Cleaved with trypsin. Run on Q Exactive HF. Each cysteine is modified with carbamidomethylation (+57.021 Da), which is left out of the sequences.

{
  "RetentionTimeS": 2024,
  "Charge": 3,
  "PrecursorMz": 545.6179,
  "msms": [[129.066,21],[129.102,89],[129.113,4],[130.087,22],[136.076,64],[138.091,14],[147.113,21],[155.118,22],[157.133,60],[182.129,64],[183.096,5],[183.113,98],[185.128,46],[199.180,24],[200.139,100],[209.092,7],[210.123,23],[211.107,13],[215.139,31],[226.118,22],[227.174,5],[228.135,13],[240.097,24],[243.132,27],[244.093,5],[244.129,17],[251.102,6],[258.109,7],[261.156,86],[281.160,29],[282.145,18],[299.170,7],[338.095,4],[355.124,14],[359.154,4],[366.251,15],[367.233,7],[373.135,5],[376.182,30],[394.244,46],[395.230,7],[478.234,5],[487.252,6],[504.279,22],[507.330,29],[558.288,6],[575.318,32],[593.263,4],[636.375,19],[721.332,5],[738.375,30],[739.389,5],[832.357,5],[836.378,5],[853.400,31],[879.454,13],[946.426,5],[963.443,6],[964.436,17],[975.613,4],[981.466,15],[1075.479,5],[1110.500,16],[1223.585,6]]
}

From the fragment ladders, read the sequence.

The precursor at m/z 545.6179, charge 3+, has a neutral mass of 1633.832 Da.

y ladder, starting at 19.018 for water plus a proton, read from the C-terminus:
y1 147.113: +128.095 = K
y2 261.156: +114.043 = N
y3 376.182: +115.026 = D
y4 504.279: +128.097 = K
y5 575.318: +71.039 = A
y6 738.375: +163.057 = Y
y7 853.400: +115.025 = D
y8 981.466: +128.066 = Q
y9 1110.500: +129.034 = E
y10 1223.585: +113.085 = L/I
Remainder from the last y ion to MH+: 411.25 = a gap of unknown composition

With a proton (1.007) as the starting point, the b ladder from the N-terminus reads:
b2 228.135: +227.128 = a gap, perhaps A + R, or L/I + N, or Q + V
b3 299.170: +71.035 = A

Joining the ladders at b 299.170 and y 1223.585: 113.09 = L/I

Reading, N- to C-terminus: [gap 227.128]ALLEQDYAKDNK (unresolved stretches are given as masses). L is written for L/I.

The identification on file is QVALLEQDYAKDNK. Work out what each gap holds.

The gap of 227.128 is QV, calculated 227.127.
The peptide's calculated mass is 1633.831 Da.

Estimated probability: 0.99
Marked peaks:
* 129.102 = y1-H2O
* 130.087 = y1-NH3
* 136.076 = imm. Y
* 147.113 = y1
* 157.133 = AL-CO internal
* 185.128 = AL internal
* 199.180 = LL-CO internal
* 200.139 = a2
* 210.123 = b2-H2O
* 211.107 = b2-NH3
* 215.139 = LE-CO internal
* 227.174 = LL internal
* 228.135 = b2
* 240.097 = EQ-H2O internal
* 243.132 = LE internal
* 244.093 = QD internal
* 244.129 = y2-NH3
* 258.109 = EQ internal
* 261.156 = y2
* 281.160 = b3-H2O
* 282.145 = b3-NH3
* 299.170 = b3
* 355.124 = EQD-H2O internal
* 359.154 = y3-NH3
* 373.135 = EQD internal
* 376.182 = y3
* 394.244 = b4-H2O
* 395.230 = b4-NH3
* 487.252 = y4-NH3
* 504.279 = y4
* 507.330 = b5-H2O
* 558.288 = y5-NH3
* 575.318 = y5
* 636.375 = b6-H2O
* 738.375 = y6
* 836.378 = y7-NH3
* 853.400 = y7
* 879.454 = b8-H2O
* 963.443 = y8-H2O
* 964.436 = y8-NH3
* 981.466 = y8
* 1110.500 = y9
* 1223.585 = y10